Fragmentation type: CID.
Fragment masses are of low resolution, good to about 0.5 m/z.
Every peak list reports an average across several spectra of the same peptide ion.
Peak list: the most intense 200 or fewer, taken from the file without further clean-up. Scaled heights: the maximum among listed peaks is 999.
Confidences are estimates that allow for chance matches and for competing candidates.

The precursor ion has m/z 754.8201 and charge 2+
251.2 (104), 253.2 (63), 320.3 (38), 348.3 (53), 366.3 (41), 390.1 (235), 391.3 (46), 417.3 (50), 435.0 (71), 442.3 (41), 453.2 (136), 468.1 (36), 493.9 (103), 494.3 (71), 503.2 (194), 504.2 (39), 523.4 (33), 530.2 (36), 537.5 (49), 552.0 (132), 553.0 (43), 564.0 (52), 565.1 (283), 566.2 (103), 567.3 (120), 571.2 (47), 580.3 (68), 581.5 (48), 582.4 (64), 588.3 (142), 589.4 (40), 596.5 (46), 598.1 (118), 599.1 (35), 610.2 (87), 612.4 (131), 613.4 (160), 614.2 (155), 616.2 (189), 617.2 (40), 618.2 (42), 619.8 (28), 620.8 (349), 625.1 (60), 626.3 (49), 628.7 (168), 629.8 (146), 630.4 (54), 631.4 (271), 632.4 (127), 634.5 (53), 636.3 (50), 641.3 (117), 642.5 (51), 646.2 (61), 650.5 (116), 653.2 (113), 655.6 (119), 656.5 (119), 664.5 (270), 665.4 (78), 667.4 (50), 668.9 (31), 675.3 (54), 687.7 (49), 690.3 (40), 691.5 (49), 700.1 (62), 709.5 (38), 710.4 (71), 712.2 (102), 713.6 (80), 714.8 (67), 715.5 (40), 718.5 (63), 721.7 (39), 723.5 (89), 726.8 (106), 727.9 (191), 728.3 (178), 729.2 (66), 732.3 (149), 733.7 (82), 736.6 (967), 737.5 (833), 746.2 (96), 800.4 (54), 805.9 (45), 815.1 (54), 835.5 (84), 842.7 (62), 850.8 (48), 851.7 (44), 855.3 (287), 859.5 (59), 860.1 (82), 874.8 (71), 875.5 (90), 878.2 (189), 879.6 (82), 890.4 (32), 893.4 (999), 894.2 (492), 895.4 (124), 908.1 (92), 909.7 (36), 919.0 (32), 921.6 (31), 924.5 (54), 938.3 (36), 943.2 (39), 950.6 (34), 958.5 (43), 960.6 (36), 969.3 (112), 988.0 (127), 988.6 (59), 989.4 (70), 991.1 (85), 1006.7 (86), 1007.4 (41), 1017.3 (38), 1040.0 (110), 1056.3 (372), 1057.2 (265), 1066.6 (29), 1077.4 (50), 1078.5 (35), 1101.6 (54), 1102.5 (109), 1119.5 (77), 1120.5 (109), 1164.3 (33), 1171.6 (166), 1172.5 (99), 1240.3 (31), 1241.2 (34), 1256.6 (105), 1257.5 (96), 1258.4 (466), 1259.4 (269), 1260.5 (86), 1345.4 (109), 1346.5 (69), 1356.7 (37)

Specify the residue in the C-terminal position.
Y = tyrosine.

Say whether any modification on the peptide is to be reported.
None to report.

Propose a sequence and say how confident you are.
YSSDYFDQLHAY
How sure: very strong, 99%

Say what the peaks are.
ion	m/z
b2	251.2
y2	253.2
y3	390.1
y3 M+1	391.3
b4-H2O	435.0
b4	453.2
y4	503.2
y4 M+1	504.2
a5	588.3
b5-H2O	598.1
b5-H2O M+1	599.1
b5	616.2
b5 M+1	617.2
y10-H2O²⁺	620.8
y5	631.4
y5 M+1	632.4
y6-H2O	728.3
b7	878.2
y7	893.4
y8	1056.3
y8 M+1	1057.2
b9	1119.5
y9	1171.6
y9 M+1	1172.5
b10	1256.6
b10 M+1	1257.5
y10	1258.4
y10 M+1	1259.4
y11	1345.4
y11 M+1	1346.5

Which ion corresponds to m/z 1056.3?
m/z 1056.3 is labelled y8, which refers to the last 8 residues (YFDQLHAY), charge 1+.

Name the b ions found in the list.
b2, b4, b5, b7, b9 and b10.